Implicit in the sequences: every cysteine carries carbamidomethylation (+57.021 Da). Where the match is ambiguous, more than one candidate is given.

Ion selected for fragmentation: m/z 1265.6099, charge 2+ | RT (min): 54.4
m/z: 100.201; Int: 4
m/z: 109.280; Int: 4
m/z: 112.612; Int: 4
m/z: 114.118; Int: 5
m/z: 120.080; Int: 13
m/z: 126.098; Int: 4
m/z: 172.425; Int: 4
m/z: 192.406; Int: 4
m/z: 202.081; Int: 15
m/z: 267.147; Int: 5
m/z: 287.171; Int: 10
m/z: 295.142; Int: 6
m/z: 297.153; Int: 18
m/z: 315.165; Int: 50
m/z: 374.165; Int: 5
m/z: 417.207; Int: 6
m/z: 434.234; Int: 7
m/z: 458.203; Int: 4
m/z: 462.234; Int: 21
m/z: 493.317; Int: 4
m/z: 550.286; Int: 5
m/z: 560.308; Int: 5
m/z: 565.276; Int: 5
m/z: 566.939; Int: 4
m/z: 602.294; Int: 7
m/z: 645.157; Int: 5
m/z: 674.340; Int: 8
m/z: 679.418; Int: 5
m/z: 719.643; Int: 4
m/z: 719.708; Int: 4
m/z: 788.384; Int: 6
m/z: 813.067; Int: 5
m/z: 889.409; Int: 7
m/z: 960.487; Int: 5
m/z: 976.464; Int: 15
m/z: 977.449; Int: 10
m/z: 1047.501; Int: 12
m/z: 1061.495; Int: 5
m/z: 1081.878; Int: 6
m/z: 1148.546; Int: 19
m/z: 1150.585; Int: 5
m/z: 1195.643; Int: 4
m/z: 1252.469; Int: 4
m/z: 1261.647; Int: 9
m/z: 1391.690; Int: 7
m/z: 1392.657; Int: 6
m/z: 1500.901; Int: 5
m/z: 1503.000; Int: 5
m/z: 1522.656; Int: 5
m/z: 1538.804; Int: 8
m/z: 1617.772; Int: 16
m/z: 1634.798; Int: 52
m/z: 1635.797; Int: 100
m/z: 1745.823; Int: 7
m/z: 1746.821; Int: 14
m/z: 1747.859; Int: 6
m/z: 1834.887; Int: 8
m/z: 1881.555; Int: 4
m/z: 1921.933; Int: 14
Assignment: NSLFFSAQ(+0.98)PFEITASTNNEGNLK (98%)
Share of listed intensity explained: 70%; Backbone bonds with an ion: 13 of 22; Taxon: Homo sapiens; Neutral mass: 2529.205 Da; Order taken from the database: N1-S2, A7-Q8, P9-E11, S15-T16, E19-K23
Peaks accounted for: imm. F (120.08), b2 (202.08), FF-CO internal (267.15), a3 (287.17), FF internal (295.14), b3-H2O (297.15), b3 (315.17), ASTN internal (374.17), b4 (462.23), y5 (560.31), y6 (674.34), y7 (788.38), y9 (976.46), y10 (1047.50), y11 (1148.55), y12 (1261.65), y15-NH3 (1617.77), y15 (1634.80), y15 iso1 (1635.80), y16-H2O (1745.82), y16-NH3 (1746.82), y17 (1834.89), y18 (1921.93)

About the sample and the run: Sample organism: Homo sapiens. The protein sample was treated with trypsin for digestion. Dissociation method: HCD.